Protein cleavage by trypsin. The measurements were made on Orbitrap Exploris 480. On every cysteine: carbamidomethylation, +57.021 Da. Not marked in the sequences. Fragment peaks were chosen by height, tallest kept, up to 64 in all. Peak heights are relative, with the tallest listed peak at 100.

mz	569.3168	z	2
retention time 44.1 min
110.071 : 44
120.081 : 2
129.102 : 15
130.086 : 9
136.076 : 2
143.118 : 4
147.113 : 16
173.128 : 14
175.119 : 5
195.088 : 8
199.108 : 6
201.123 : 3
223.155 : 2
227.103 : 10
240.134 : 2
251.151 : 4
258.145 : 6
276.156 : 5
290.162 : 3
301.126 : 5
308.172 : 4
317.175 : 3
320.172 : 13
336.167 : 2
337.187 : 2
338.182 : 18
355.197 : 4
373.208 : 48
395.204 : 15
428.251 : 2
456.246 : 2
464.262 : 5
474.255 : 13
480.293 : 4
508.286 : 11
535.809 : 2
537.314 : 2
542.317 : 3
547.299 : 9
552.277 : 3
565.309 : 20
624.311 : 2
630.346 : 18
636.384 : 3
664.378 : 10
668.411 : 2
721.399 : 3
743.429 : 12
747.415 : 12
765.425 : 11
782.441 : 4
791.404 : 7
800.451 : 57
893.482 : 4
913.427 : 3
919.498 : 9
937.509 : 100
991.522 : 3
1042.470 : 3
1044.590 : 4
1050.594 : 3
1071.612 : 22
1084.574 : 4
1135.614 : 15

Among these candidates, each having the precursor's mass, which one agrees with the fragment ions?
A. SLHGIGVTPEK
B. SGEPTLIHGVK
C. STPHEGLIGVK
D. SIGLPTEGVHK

A, i.e. SLHGIGVTPEK.

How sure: 0.99
Fragment matches: 937.509 = y9; 800.451 = y8; 373.208 = y3; 110.071 = imm. H; 565.309 = b6; 630.346 = y6; 338.182 = b3; 147.113 = y1; 129.102 = y1-H2O; 395.204 = b4; 173.128 = a2; 474.255 = y4; 320.172 = b3-H2O; 743.429 = y7; 747.415 = b8-H2O; 765.425 = b8; 508.286 = b5; 227.103 = internal PE; 664.378 = b7; 919.498 = y9-H2O; 547.299 = b6-H2O; 130.086 = y1-NH3; 195.088 = internal HG; 199.108 = internal TP; 258.145 = y2-H2O; 276.156 = y2; 251.151 = internal LH; 308.172 = internal LHG; 782.441 = y8-H2O; 480.293 = a5; 355.197 = y3-H2O; 1050.594 = y10; 636.384 = a7; 201.123 = b2; 991.522 = b10; 456.246 = y4-H2O; 537.314 = a6; 223.155 = internal LH-CO